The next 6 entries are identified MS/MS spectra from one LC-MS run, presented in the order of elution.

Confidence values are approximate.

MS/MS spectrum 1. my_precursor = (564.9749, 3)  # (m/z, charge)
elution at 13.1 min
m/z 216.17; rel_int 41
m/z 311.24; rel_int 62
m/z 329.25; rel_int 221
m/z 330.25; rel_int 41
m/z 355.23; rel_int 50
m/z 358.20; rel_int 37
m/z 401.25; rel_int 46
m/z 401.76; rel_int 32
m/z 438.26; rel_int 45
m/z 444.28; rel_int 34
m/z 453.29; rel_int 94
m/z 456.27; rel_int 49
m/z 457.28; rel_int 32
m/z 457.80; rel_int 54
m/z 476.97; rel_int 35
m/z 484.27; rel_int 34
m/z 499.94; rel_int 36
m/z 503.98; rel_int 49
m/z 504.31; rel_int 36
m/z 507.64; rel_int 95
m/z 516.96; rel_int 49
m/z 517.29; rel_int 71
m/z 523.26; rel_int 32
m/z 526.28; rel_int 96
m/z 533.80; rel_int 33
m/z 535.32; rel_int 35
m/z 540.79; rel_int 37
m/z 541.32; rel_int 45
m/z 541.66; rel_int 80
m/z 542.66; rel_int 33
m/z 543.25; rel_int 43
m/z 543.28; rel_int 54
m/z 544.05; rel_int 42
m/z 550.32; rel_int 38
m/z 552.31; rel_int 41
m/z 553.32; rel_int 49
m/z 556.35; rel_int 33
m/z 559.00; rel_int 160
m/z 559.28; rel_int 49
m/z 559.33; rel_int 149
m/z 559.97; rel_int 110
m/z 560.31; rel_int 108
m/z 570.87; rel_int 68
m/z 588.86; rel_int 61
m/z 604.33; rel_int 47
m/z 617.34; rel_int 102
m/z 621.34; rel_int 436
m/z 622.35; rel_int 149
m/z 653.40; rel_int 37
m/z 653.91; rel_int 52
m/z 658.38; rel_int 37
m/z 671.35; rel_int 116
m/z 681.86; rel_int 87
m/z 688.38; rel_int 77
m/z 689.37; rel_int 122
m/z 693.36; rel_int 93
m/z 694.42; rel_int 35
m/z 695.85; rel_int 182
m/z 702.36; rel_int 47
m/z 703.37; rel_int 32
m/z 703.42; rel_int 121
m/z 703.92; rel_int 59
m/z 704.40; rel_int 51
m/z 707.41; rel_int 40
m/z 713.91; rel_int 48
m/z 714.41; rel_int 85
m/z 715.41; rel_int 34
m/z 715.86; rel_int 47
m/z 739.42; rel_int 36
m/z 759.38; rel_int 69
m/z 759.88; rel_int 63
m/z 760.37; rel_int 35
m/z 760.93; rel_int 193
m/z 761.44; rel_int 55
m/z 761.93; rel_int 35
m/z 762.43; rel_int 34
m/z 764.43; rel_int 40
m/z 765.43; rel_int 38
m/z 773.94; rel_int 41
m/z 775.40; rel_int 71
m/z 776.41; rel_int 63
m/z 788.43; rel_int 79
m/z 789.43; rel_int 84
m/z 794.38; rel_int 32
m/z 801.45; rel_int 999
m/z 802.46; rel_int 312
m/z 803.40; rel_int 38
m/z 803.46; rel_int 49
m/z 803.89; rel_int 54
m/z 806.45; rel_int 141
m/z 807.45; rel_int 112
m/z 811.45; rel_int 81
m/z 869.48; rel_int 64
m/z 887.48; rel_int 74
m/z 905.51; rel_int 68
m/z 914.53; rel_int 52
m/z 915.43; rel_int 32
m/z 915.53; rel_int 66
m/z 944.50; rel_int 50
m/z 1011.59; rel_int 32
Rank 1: ATDTKATVVGKPEKTF
Probability correct: 0.99
Elemental formula: C75H125N19O25
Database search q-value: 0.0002
Protein: Haloacid dehalogenase-like hydrolase domain-containing protein 2 (HDHD2, Q9H0R4)
Species: Homo sapiens
Neutral mass: 1691.903 Da
Fragment annotation: y8(2+) (453.29); y14(3+) (507.64); b5 (517.29); y15(3+) (541.66); prec-18(3+) (559.00); y5 (621.34); y5 isotope (622.35); b7-18 (671.35); b7 (689.37); y13(2+) (703.42); y14(2+) (760.93); y7-17 (789.43); y7 (806.45); y15(2+) (811.45); y8 (905.51); b10 (944.50)

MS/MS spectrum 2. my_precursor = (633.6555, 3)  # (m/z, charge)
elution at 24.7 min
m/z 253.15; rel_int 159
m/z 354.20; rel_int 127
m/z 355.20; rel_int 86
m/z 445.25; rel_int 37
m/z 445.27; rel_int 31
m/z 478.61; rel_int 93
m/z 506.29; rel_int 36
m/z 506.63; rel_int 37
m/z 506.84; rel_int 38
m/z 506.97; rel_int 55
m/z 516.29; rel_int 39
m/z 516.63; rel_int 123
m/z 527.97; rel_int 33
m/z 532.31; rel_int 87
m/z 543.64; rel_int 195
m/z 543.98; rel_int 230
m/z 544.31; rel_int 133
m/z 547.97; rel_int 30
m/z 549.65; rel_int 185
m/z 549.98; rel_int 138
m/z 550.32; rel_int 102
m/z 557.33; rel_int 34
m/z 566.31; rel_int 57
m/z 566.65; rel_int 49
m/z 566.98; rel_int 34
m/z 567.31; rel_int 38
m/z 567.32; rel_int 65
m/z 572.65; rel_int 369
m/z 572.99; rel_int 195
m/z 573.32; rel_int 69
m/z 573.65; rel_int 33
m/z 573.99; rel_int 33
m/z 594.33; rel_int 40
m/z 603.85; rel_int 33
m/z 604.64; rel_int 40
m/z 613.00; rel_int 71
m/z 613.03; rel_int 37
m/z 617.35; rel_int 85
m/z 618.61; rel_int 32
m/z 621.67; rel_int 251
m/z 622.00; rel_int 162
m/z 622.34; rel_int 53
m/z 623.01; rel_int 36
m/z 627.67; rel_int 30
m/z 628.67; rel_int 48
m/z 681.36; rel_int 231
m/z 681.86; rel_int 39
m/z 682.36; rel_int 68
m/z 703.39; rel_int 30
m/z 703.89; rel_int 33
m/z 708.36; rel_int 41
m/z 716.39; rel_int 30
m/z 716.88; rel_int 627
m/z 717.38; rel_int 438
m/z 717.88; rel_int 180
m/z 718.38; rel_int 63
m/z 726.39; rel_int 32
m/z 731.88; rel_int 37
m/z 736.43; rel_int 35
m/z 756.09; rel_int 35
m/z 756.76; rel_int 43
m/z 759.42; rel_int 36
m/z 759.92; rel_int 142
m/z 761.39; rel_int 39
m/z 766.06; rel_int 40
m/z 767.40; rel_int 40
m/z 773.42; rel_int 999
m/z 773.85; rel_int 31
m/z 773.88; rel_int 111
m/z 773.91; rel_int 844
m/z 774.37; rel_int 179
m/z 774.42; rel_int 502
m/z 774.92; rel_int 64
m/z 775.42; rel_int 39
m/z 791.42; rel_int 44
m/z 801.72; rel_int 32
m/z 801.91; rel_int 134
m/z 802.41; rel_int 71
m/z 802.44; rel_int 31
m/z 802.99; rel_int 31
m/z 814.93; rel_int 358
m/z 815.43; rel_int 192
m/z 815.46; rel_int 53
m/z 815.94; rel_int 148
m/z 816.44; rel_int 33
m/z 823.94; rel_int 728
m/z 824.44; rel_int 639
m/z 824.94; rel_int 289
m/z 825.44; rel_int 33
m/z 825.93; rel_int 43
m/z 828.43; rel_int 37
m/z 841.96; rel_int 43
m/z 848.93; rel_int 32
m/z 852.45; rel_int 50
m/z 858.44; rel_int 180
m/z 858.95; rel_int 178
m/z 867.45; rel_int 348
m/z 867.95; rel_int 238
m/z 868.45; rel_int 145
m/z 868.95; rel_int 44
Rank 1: IRFDKRSEAEEAITSF
Probability correct: 0.99
Elemental formula: C83H131N23O28
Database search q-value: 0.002
Protein: ELAV-like protein 1 (ELAVL1, Q15717)
Species: Homo sapiens
Neutral mass: 1897.945 Da
Fragment annotation: y2 (253.15); y3 (354.20); b4 (532.31); b11(2+) (681.36); b12(2+) (716.88); b13(2+) (773.42); b14-18(2+) or y14(2+) (814.93); b14(2+) (823.94); b15-18(2+) (858.44); y8 or b15(2+) (867.45)

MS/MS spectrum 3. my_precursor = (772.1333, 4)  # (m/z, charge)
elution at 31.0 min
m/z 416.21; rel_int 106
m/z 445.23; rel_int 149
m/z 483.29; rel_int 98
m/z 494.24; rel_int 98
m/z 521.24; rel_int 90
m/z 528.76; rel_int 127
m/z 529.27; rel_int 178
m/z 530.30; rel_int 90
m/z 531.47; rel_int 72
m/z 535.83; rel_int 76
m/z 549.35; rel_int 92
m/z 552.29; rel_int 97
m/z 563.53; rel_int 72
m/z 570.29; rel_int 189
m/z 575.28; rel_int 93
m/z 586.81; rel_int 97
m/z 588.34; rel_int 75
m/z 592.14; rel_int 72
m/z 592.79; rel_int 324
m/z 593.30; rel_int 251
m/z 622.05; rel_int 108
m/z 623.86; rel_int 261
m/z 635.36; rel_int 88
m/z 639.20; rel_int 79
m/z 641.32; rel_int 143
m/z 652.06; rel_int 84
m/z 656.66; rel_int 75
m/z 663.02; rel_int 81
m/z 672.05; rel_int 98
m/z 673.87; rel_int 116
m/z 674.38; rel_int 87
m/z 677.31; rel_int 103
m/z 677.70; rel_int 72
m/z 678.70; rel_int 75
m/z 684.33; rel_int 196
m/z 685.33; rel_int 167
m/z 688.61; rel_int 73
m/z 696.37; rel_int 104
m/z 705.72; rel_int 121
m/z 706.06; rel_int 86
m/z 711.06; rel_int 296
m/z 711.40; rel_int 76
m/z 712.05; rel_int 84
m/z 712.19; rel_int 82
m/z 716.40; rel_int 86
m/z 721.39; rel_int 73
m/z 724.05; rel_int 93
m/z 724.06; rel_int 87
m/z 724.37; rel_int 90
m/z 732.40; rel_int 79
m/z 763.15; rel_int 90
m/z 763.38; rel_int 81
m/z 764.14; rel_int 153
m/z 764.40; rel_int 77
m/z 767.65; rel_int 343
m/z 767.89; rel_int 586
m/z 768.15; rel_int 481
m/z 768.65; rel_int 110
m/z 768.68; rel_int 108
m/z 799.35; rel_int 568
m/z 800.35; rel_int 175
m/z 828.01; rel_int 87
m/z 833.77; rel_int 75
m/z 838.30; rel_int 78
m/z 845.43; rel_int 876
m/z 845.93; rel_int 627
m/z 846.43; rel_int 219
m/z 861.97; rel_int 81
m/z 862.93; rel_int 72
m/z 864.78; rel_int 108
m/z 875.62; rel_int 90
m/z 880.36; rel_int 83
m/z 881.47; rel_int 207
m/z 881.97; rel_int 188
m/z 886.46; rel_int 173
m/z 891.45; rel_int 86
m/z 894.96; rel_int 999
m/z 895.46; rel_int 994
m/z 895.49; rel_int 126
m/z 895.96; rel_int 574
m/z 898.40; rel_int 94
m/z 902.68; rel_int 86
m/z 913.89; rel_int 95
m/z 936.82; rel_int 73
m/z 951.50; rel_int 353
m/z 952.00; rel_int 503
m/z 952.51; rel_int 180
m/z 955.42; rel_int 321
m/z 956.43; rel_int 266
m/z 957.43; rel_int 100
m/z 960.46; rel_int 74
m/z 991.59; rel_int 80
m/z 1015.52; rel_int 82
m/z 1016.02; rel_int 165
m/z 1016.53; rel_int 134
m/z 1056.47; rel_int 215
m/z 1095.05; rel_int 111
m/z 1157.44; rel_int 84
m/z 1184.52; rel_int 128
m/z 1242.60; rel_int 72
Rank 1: AELRAKSTPSGFTLDDVIQTGVDNPGHPY
Probability correct: 0.99
Elemental formula: C135H209N37O46
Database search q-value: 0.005
Protein: Creatine kinase B-type (CKB, P12277)
Species: Homo sapiens
Neutral mass: 3084.504 Da
Fragment annotation: y3 (416.21); y5-18 (552.29); y5 (570.29); y11(2+) (592.79); b13(2+) (673.87); y6 (684.33); b14-18(2+) (721.39); prec-18(4+) (767.89); y7 (799.35); y7 isotope (800.35); b16(2+) (845.43); y8-18 (880.36); b17(2+) (894.96); y8 (898.40); b18(2+) (952.00); y9 (955.42); b19(2+) (1015.52); y10 (1056.47); y11 (1184.52)

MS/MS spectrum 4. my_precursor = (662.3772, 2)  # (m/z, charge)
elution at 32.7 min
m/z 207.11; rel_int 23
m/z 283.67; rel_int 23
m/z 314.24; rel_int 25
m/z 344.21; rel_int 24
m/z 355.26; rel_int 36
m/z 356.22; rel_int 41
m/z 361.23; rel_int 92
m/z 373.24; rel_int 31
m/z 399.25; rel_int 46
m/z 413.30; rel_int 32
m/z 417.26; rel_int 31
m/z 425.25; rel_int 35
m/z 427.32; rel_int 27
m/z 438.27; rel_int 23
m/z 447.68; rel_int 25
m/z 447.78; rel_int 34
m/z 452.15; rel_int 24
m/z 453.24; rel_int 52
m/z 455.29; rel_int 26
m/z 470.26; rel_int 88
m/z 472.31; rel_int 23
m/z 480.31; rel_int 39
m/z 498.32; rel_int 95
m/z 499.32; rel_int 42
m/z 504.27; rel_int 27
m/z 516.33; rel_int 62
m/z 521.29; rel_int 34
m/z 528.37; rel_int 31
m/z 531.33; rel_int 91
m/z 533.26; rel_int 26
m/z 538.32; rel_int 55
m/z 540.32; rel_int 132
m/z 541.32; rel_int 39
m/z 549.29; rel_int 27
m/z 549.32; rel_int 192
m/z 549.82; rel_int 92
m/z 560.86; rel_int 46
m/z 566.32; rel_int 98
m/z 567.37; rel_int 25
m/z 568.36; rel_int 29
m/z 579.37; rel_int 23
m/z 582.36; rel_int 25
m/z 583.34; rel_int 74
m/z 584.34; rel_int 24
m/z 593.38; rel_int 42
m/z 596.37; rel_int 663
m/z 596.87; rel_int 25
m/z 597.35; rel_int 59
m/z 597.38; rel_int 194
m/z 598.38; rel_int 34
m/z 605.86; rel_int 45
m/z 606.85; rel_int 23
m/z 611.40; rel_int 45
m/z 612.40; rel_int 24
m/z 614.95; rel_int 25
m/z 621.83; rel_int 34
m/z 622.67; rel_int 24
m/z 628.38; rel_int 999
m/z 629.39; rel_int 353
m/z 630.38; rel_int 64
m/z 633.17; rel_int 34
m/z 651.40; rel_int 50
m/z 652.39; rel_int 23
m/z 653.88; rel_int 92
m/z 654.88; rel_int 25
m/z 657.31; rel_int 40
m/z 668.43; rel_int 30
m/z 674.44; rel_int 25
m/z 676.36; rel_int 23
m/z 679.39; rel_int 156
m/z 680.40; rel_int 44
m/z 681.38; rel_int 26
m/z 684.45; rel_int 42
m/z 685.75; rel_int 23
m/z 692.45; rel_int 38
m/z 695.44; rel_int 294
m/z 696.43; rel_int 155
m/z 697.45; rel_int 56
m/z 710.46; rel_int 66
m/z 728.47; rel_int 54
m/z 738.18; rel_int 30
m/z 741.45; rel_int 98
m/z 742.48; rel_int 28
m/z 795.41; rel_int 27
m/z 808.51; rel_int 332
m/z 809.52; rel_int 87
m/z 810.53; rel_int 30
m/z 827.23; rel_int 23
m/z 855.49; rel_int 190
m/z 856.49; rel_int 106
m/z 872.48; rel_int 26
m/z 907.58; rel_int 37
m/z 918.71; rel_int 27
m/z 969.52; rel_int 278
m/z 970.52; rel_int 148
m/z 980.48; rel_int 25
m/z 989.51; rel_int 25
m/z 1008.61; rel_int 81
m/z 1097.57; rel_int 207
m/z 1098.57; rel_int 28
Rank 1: LLQNNLPAVRW
Probability correct: 0.99
Elemental formula: C61H98N18O15
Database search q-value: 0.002
Protein: T-complex protein 1 subunit epsilon (CCT5, P48643)
Species: Homo sapiens
Neutral mass: 1322.740 Da
Fragment annotation: y2-17 (344.21); b3 (355.26); y2 (361.23); y4 (531.33); y9(2+) (549.32); b5-17 (566.32); b5-17 isotope (567.37); b5 (583.34); b5 isotope (584.34); y5 (628.38); y5 isotope (629.39); b6-17 (679.39); b6-17 isotope (680.40); b6 (696.43); b6 isotope (697.45); y6 (741.45); y6 isotope (742.48); y7 (855.49); y7 isotope (856.49); y8 (969.52); y8 isotope (970.52); y9 (1097.57); y9 isotope (1098.57)

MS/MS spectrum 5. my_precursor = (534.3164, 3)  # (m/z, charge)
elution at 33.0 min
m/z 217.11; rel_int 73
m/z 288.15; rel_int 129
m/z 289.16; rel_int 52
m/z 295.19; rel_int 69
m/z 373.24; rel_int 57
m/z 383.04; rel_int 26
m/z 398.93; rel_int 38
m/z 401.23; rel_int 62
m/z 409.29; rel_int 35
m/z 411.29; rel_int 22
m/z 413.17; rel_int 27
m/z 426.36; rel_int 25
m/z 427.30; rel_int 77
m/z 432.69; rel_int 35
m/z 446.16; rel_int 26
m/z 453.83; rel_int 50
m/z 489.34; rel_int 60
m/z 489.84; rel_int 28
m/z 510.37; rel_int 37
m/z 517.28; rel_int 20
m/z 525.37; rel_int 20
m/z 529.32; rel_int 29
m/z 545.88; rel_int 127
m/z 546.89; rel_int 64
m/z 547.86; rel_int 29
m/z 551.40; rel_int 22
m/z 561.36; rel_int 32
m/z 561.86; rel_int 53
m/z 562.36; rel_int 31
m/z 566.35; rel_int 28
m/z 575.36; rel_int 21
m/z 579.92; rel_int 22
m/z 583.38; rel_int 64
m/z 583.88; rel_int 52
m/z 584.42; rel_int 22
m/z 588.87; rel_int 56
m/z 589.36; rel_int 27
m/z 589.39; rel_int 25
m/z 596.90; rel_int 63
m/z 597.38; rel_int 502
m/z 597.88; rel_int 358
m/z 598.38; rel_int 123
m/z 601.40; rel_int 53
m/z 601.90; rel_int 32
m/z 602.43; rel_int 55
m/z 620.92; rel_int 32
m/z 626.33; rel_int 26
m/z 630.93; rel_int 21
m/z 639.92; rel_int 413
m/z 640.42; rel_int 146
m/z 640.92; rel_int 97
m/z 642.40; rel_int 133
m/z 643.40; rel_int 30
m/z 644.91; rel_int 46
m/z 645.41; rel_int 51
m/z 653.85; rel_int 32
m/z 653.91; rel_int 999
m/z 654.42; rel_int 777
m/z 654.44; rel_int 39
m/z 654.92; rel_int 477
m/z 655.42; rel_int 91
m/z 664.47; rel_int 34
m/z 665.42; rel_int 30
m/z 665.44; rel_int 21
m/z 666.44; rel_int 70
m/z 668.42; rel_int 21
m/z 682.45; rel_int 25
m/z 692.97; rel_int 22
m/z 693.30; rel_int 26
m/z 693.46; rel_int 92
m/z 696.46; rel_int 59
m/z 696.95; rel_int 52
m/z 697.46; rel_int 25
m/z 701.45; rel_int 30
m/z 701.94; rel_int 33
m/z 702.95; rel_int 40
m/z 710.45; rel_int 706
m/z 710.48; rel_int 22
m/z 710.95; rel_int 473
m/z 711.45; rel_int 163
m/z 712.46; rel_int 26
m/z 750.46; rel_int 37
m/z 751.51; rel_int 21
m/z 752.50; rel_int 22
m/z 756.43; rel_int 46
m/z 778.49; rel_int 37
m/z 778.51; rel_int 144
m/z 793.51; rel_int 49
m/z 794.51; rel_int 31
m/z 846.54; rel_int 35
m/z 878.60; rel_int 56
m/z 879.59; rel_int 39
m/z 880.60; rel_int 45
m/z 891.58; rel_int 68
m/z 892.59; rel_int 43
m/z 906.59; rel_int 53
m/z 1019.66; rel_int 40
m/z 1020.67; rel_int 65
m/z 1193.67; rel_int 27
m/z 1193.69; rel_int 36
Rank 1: TDAIKLNPRLAILY
Probability correct: 0.99
Elemental formula: C74H125N19O20
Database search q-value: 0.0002
Neutral mass: 1599.927 Da
Fragment annotation: b2 (217.11); b3 (288.15); y2 (295.19); b4 (401.23); b5 (529.32); b11(2+) (597.38); b6 (642.40); b6 isotope (643.40); b12(2+) (653.91); b13(2+) (710.45); b7 (756.43); b11 (1193.69)

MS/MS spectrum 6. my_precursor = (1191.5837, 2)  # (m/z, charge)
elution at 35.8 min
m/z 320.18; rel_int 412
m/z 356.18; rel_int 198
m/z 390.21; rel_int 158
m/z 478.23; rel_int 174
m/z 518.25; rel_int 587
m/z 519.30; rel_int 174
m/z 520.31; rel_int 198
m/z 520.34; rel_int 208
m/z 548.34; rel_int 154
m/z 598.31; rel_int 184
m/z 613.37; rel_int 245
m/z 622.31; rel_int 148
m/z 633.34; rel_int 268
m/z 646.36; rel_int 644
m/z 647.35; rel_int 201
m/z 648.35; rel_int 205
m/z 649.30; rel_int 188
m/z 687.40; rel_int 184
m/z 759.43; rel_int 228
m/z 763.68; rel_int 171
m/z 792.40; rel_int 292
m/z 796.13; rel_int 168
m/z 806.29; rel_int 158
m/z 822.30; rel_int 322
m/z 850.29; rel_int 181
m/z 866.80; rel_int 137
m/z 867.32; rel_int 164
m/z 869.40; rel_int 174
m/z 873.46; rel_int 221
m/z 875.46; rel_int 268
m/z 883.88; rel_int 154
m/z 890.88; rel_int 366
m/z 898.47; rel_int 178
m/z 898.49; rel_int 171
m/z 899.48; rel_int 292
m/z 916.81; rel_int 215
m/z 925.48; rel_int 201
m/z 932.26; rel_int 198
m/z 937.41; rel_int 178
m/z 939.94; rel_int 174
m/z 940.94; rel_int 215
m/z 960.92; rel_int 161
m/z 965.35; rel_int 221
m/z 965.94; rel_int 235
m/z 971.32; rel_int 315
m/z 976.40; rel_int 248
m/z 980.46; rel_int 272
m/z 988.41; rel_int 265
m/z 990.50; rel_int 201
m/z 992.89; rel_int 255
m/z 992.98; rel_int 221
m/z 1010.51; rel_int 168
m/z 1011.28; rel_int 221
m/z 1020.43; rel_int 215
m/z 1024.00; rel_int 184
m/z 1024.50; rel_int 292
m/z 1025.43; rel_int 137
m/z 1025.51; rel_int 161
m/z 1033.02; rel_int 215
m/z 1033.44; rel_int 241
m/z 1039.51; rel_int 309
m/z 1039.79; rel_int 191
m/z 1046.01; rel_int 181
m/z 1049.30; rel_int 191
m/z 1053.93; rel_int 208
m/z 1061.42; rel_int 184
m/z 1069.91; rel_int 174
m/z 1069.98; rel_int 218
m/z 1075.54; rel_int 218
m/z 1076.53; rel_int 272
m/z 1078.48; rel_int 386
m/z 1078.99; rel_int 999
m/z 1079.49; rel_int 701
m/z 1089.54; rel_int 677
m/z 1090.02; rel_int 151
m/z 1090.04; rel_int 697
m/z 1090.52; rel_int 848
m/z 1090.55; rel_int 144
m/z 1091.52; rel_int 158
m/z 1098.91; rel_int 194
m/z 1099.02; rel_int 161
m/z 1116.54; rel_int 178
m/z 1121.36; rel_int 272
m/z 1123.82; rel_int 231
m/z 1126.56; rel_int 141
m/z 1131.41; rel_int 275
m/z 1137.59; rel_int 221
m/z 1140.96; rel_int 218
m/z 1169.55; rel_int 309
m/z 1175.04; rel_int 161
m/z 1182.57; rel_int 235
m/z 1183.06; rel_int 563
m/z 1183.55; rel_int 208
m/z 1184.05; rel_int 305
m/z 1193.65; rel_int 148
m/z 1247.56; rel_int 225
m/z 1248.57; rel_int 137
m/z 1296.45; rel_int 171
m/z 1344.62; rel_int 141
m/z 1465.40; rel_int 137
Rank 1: LIYEGYEGLVEGGENIKQANW
Probability correct: 0.99
Elemental formula: C108H160N26O35
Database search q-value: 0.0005
Protein: ATP-dependent 6-phosphofructokinase, liver type (PFKL, P17858)
Species: Homo sapiens
Neutral mass: 2381.153 Da
Fragment annotation: y3 or b3 (390.21); y4 (518.25); a5 (548.34); y5 (646.36); y5 isotope (647.35); y6 (759.43); y15(2+) (822.30); b7-18 (850.29); y7 (873.46); b8 (925.48); a9 (1010.51); b9-18 (1020.43); y19(2+) (1078.99); b20(2+) (1089.54); y10 (1116.54); b10 (1137.59); prec-18(2+) (1183.06); y12 (1344.62)

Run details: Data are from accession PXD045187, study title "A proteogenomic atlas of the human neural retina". Origin (species): Homo sapiens. Digestion of the proteins employed chymotrypsin. The instrument in this experiment was timsTOF Pro 2. MS2 resolution: low (0.5 m/z tolerance).